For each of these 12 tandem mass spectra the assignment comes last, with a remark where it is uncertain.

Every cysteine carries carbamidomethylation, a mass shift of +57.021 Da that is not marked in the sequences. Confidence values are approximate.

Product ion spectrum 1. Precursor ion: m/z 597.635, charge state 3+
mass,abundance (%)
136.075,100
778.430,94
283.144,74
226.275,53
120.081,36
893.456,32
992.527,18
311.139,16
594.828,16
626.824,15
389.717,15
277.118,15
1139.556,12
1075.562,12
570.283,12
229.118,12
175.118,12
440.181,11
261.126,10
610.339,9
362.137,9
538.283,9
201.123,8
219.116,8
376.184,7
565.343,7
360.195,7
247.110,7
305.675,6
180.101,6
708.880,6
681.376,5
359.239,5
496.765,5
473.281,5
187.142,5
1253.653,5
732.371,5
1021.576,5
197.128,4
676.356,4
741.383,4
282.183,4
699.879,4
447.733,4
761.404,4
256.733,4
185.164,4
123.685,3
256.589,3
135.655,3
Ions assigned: 175.118 [y1 +R], 359.239 [y3 +AI], 473.281 [y4 +N], 610.339 [y5 +H], 305.675 [y5^2+], 681.376 [y6 +A], 778.430 [y7 +P], 389.717 [y7^2+], 893.456 [y8 +D], 992.527 [y9 +V], 496.765 [y9^2+], 1139.556 [y10 +M[+15.9949]], 570.283 [y10^2+], 626.824 [y11^2+ +I], 676.356 [y12^2+ +V], 311.139 [b2 +YF], 440.181 [b3 +E], 761.404 [y7-NH3], 1075.562 [y10-CH4SO], 538.283 [y10-CH4SO^2+], 594.828 [y11-CH4SO^2+], 732.371 [y13-NH3^2+], 283.144 [a2], 201.123 [int. EV-CO], 219.116 [int. M[+15.9949]V-CO], 229.118 [int. EV], 247.110 [int. M[+15.9949]V], 261.126 [int. IM[+15.9949]], 277.118 [int. FE], 360.195 [int. VIM[+15.9949]], 362.137 [int. M[+15.9949]VD], 376.184 [int. FEV], 120.081 [Imm-F], 136.075 [Imm-Y]
Possible peptides:
1. YFEVIM[+15.9949]VDPAHNAIR, 0.99
Mods: oxidation on M6 | Chemical formula: C81H123N21O23S | From protein: Ribosomal protein L15 (CHLRE_02g091100v5, A0A2K3E189) | Taxon: Chlamydomonas reinhardtii

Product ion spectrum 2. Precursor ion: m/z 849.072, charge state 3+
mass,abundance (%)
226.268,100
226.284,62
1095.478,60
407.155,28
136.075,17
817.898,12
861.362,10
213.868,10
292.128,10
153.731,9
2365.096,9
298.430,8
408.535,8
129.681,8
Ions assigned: 861.362 [y9], 1095.478 [y11 +PH], 292.128 [b2 +YQ], 407.155 [b3 +D], 2365.096 [y22-NH3], 136.075 [Imm-Y]
Possible peptides:
1. YQDLVVEPFLM[+15.9949]VPHGEGGDAEAR, 0.60

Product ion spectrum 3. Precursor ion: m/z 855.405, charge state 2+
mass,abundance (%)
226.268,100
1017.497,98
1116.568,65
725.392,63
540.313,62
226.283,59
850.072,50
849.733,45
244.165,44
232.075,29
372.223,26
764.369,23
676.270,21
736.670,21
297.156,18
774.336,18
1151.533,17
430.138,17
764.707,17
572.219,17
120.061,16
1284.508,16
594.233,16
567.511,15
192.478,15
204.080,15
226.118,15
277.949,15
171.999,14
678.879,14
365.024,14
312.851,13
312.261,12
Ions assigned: 244.165 [y2 +PK], 372.223 [y4 +GA], 540.313 [y6 +PA], 725.392 [y9 +GGA], 1017.497 [y11 +YE], 1116.568 [y12 +V], 232.075 [b2 +CA], 594.233 [b5 +NTF], 430.138 [b4-NH3], 676.270 [b6-NH3], 204.080 [a2], 226.118 [int. GAP], 297.156 [int. GAPA]
Possible peptides:
1. CANTFVYEGGAPAGAPK, 0.90
Mods: only the fixed ones | Chemical formula: C75H112N20O24S | From protein: Uncharacterized protein (CHLRE_06g273600v5, A8HVK4) | Taxon: Chlamydomonas reinhardtii

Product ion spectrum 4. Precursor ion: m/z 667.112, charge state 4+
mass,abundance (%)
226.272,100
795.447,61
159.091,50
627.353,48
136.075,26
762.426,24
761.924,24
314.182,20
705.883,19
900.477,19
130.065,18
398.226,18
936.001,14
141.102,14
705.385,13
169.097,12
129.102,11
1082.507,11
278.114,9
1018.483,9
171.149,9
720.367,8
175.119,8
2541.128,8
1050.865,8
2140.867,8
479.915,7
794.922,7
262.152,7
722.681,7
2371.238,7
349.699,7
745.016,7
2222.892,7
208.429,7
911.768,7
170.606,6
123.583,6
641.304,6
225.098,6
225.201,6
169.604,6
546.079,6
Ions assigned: 175.119 [y1 +R], 627.353 [y5], 314.182 [y5^2+], 349.699 [y6^2+ +A], 795.447 [y7 +P], 398.226 [y7^2+], 705.385 [b12^2+], 761.924 [b13^2+ +I], 900.477 [b16^2+ +YGG], 936.001 [b17^2+ +A], 278.114 [int. YGG], 136.075 [Imm-Y], 705.883 [b12^2+ isotope], 762.426 [b13^2+ isotope]
Possible peptides:
1. KFTYM[+15.9949]TGLRPVVIYGGAPAPNQLR, 0.90
Mods: oxidation on M5 | Chemical formula: C122H193N33O32S | From protein: RNA helicase (CHLRE_10g427700v5, A0A2K3D9L7) | Taxon: Chlamydomonas reinhardtii

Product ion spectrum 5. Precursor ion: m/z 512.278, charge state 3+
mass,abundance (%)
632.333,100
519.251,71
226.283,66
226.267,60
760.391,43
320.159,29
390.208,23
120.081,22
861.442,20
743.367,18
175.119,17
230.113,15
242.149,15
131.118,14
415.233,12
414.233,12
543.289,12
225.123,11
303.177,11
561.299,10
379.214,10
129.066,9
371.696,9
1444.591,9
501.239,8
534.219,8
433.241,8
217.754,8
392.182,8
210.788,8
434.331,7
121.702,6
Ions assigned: 175.119 [y1 +R], 303.177 [y2 +Q], 390.208 [y3 +S], 519.251 [y4 +E], 632.333 [y5 +I], 760.391 [y6 +Q], 861.442 [y7 +T], 242.149 [b2 +LQ], 414.233 [b4 +TA], 561.299 [b5 +F], 501.239 [y4-H2O], 743.367 [y6-NH3], 371.696 [y6-H2O^2+], 225.123 [b2-NH3], 543.289 [b5-H2O], 230.113 [int. QT], 320.159 [int. TAF], 433.241 [int. TAFL], 120.081 [Imm-F]
Possible peptides:
1. LQTAFLTQIESQR, 0.99
Mods: none | Chemical formula: C67H111N19O22 | From protein: Small ribosomal subunit protein uS3c (rps3, Q08365) | Taxon: Chlamydomonas reinhardtii

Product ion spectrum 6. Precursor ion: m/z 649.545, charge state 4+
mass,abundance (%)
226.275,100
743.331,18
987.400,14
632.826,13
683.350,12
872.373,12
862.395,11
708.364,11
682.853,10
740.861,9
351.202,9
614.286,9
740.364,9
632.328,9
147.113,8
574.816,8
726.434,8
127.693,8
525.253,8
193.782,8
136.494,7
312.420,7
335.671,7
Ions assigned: 147.113 [y1 +K], 351.202 [y3 +GF], 574.816 [y11^2+], 632.328 [y12^2+ +D], 682.853 [y13^2+ +T], 740.364 [y14^2+ +D], 862.395 [y16^2+ +DE], 614.286 [b6], 743.331 [b7 +E], 872.373 [b8 +E], 987.400 [b9 +D], 708.364 [y14-CH4SO^2+], 632.826 [y12^2+ isotope], 683.350 [y13^2+ isotope], 740.861 [y14^2+ isotope]
Possible peptides:
1. AAARDEEEDEDTDM[+15.9949]RPGLGGLGFK, 0.90
Mods: oxidation on M14 | Chemical formula: C106H167N31O43S | From protein: PSP proline-rich domain-containing protein (CHLRE_12g514450v5, A0A2K3D3M7) | Taxon: Chlamydomonas reinhardtii

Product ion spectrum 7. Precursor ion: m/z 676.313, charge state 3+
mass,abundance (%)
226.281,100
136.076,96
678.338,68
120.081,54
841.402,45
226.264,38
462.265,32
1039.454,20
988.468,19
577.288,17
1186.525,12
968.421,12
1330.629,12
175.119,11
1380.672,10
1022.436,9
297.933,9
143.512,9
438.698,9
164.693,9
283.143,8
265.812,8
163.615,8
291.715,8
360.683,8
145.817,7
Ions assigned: 175.119 [y1 +R], 462.265 [y4 +SSL], 577.288 [y5 +D], 678.338 [y6 +T], 841.402 [y7 +Y], 988.468 [y8 +F], 968.421 [b9], 1039.454 [b10 +A], 1186.525 [b11 +F], 1022.436 [b10-NH3], 120.081 [Imm-F], 136.076 [Imm-Y]
Possible peptides:
1. YGENPHQAAAFYTDSSLR, 0.90
Mods: none | Chemical formula: C89H127N25O30 | From protein: MGS-like domain-containing protein (CHLRE_12g537581v5, A0A2K3D597) | Taxon: Chlamydomonas reinhardtii

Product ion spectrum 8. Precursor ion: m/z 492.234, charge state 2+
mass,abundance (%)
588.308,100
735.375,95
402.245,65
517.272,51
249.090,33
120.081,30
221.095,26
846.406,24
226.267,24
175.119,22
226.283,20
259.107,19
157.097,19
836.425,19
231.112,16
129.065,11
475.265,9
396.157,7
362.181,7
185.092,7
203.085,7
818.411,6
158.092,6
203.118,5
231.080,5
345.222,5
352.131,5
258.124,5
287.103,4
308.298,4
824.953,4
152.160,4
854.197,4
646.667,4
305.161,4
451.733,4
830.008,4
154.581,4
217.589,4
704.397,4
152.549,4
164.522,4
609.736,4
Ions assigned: 175.119 [y1 +R], 345.222 [y3 +GL], 588.308 [y6 +GGE], 735.375 [y7 +F], 836.425 [y8 +T], 249.090 [b2 +M[+15.9949]T], 396.157 [b3 +F], 158.092 [y1-NH3], 818.411 [y8-H2O], 185.092 [b2-CH4SO], 231.080 [b2-H2O], 221.095 [a2], 120.081 [Imm-F]
Possible peptides:
1. M[+15.9949]TFGGEGLR, 0.98
Mods: oxidation on M1 | Chemical formula: C41H66N12O14S

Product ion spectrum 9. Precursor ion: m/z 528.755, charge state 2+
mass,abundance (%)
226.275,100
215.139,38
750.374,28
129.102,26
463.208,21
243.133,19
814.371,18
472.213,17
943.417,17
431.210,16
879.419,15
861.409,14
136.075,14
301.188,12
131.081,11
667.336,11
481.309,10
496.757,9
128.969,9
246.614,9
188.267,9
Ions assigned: 667.336 [y5], 814.371 [y6 +M[+15.9949]], 943.417 [y7 +E], 472.213 [y7^2+], 243.133 [b2 +IE], 129.102 [y1-H2O], 750.374 [y6-CH4SO], 879.419 [y7-CH4SO], 463.208 [y7-H2O^2+], 215.139 [a2], 496.757 [precursor-CH4SO^2+], 136.075 [Imm-Y]
Possible peptides:
1. IEM[+15.9949]DKYNK, 0.90
Mods: oxidation on M3 | Chemical formula: C45H73N11O16S | From protein: DNA-directed RNA polymerase subunit beta N-terminal section (rpoB1, Q8HTL6) | Taxon: Chlamydomonas reinhardtii

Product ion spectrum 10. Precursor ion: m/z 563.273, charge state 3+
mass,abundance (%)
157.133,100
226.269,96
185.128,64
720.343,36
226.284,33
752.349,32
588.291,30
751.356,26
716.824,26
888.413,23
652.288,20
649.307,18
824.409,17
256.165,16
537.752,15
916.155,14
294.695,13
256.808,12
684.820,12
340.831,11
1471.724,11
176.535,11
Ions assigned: 652.288 [y5], 751.356 [y6 +V], 888.413 [y7 +H], 537.752 [y8^2+ +W], 716.824 [y12^2+], 752.349 [y13^2+ +A], 185.128 [b2 +AL], 256.165 [b3 +A], 588.291 [y5-CH4SO], 720.343 [y13-CH4SO^2+], 157.133 [a2]
Possible peptides:
1. ALAATGEWHVVM[+15.9949]ACR, 0.90
Mods: oxidation on M12 | Chemical formula: C72H114N22O21S2 | From protein: Protochlorophyllide reductase, chloroplastic (PORA, Q39617) | Taxon: Chlamydomonas reinhardtii

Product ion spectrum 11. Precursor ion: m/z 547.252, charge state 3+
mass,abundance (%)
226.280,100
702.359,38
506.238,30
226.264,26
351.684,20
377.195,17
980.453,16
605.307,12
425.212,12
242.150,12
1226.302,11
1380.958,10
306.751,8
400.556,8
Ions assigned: 377.195 [y3 +AMR], 506.238 [y4 +E], 605.307 [y5 +V], 702.359 [y6 +P], 351.684 [y6^2+], 242.150 [b3 +AGL]
Possible peptides:
1. AGLMYADDTPVEAMR, 0.90
Mods: none | Chemical formula: C69H110N18O24S2 | From protein: glutamate--tRNA ligase (CHLRE_11g467547v5, A8JF35) | Taxon: Chlamydomonas reinhardtii

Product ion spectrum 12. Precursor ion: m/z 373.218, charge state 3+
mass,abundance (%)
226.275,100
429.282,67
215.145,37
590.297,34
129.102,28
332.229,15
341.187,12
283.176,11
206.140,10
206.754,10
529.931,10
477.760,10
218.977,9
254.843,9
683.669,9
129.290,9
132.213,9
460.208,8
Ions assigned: 332.229 [y3 +GKK], 429.282 [y4 +P], 215.145 [y4^2+], 590.297 [b6], 129.102 [y1-H2O], 477.760 [b10-NH3^2+], 283.176 [int. PGK]
Possible peptides:
1. KM[+15.9949]GLSGVPGKK, 0.90
Mods: oxidation on M2 | Chemical formula: C48H88N14O14S | From protein: ABC transporter domain-containing protein (CHLRE_11g467781v5, A0A2K3D802) | Taxon: Chlamydomonas reinhardtii

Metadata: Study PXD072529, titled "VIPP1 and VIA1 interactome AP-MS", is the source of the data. Species in the dataset: Synechocystis sp. PCC 6803 and Chlamydomonas reinhardtii. The study identifies interaction partners of the chloroplast protein VIA1 and the thylakoid remodelling factor VIPP1, using FLAG and anti-VIPP1 co-immunoprecipitation with mass spectrometry in Chlamydomonas reinhardtii under standard and high light, in wild type and via1 backgrounds, with bead-only or untagged controls. A FLAG IP of a tagged VIA1 ortholog in Synechocystis sp. PCC 6803 tests conservation. Recorded for this sample: extract: co-immunoprecipitation eluate, in-gel trypsin digest. The enzyme used for digestion was trypsin. Peptides were fragmented with HCD.